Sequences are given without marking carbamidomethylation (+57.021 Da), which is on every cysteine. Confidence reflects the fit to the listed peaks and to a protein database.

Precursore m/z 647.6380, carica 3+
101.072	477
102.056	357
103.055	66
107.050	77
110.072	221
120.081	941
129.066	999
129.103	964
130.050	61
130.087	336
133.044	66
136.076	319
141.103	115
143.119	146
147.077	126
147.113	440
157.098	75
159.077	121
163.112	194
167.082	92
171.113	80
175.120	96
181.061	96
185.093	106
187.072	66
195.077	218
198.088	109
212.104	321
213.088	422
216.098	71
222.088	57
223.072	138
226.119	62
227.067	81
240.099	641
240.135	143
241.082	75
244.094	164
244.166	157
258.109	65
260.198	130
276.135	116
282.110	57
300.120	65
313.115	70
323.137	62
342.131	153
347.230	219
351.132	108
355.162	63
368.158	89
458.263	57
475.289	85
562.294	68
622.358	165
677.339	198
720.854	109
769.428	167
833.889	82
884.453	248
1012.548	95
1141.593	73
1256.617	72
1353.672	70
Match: EQQDSPDEKDFFQSLK 99%
PTMs: none
Elemental formula: C84H125N21O32
Monoisotopic mass: 1939.8800 Da
Precursor error: +6.3 ppm
Matched intensity: 54%
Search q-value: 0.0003
Protein's organism: Equus caballus
Measured neutral mass: 1939.892 Da
Residues whose order the peaks leave open: E1-Q2, Q3-D4
Peak annotations: 101.07: Q immonium | 102.06: a(1) | 120.08: F immonium | 129.10: y(1)-H2O | 130.09: y(1)-NH3 | 147.11: y(1) | 240.10: b(2)-H2O | 241.08: b(2)-NH3 | 258.11: b(2) | 260.20: y(2) | 282.11: int. DSP-H2O | 300.12: int. DSP | 342.13: int. PDE | 347.23: y(3) | 368.16: b(3)-H2O | 458.26: y(4)-NH3 | 475.29: y(4) | 562.29: y(9)-H2O^2 | 622.36: y(5) | 677.34: y(11)^2 | 720.85: y(12)^2 | 769.43: y(6) | 833.89: y(14)-NH3^2 | 884.45: y(7) | 1012.55: y(8) | 1141.59: y(9) | 1256.62: y(10) | 1353.67: y(11)

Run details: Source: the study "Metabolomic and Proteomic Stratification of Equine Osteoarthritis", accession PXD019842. The biological material was derived from Equus caballus. The sample: material: synovial fluid; extract: native (no depletion). The proteins had been digested by trypsin. MS instrument: Q Exactive.